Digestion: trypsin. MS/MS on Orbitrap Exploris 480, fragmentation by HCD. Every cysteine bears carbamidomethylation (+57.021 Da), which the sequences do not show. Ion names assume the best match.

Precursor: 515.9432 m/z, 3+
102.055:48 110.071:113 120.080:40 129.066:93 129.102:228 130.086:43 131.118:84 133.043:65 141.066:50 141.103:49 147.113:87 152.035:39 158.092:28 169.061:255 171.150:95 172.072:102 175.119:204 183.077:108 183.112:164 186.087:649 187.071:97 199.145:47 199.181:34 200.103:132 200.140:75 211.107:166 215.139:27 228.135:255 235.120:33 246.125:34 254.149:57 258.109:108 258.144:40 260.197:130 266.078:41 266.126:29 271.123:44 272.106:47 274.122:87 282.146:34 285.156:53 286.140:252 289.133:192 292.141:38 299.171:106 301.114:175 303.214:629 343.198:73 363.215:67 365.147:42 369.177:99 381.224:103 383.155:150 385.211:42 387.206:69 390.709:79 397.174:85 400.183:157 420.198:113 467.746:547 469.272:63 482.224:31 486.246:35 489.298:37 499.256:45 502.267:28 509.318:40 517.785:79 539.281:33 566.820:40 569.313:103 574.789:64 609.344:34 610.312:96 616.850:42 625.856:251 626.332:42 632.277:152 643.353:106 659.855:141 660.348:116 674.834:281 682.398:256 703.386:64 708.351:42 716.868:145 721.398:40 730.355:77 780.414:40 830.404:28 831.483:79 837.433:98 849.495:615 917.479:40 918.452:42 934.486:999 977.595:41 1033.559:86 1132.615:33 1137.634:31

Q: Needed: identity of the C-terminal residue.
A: Arginine, R.

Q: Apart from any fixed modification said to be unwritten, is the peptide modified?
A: No, none to report.

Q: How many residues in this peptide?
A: The peptide is 14 residues long.

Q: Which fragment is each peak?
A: imm E (102.055); imm H (110.071); y1-NH3 (158.092); y1 (175.119); a2 (200.140); b2-NH3 (211.107); b2 (228.135); internal VPG (254.149); b3 (285.156); internal GEV (286.140); internal PGH (292.141); internal NGE (301.114); y2 (303.214); internal GEVV (385.211); y6++ (390.709); b4-NH3 (397.174); internal NGEV (400.183); internal PGHQ (420.198); y8++ (467.746); y10++ (566.820); y5-NH3 (626.332); internal PGHQPD (632.277); y5 (643.353); y13-NH3++ (708.351); y13++ (716.868); y6 (780.414); y7 (837.433); y8 (934.486); y9 (1033.559); y10 (1132.615)

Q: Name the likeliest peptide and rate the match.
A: INGEVVPGHQPDKR
Certainty: high, 99%